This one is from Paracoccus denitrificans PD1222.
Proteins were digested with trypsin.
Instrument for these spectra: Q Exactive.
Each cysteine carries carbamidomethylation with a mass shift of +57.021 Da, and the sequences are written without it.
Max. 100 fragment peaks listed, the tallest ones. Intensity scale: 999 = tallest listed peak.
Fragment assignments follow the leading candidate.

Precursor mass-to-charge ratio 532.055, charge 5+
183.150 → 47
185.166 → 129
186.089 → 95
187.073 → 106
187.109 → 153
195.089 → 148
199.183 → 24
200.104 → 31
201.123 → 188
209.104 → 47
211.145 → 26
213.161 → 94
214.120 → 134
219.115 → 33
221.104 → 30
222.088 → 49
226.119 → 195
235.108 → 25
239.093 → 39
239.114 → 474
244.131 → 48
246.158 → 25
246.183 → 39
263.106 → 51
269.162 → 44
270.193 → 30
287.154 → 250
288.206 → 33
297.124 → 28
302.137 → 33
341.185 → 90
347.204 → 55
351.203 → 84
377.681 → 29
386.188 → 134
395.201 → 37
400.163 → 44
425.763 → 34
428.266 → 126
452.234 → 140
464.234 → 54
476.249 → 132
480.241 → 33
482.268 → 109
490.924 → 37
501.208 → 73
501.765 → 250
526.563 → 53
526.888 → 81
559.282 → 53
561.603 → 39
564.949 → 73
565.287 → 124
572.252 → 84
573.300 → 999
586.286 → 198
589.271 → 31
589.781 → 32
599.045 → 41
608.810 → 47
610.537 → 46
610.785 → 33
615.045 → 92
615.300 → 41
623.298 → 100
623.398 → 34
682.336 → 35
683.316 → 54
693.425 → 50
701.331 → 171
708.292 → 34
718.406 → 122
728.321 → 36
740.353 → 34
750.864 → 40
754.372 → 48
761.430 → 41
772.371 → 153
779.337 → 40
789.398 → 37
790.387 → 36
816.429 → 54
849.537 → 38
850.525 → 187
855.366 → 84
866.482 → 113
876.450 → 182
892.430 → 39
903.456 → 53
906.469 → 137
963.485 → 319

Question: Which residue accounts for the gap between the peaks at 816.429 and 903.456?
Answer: gap=87.027; residue=serine (S); residue mass=87.032

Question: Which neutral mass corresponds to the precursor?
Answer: 2655.239 Da = 5 × (m/z − 1.00728).

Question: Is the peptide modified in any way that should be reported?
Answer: Yes, it carries oxidation on M13.

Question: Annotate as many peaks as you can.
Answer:
246.16 y2
347.20 y3
476.25 y4
573.30 y5
287.15 y5++
351.20 y6++
816.43 y7
903.46 y8
452.23 y8++
501.77 y9++
559.28 y10++
608.81 y11++
682.34 y12++
750.86 y13++
586.29 y16+++
201.12 b2
701.33 b6
772.37 b7
683.32 b6-H2O
377.68 b7-H2O++
302.14 internal-DVS
341.19 internal-DKP
386.19 internal-THF
400.16 internal-HFD

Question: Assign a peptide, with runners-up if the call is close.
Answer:
#1 SLTHFDAQGQAHM[+15.9949]VDVSDKPETAR, 99%
Another precursor seems to contribute: VGGMTEIEVK, charge 2, m/z 531.78; its peaks: b3 214.12, y2 246.18, y6 718.41, y8 906.47, y9 963.49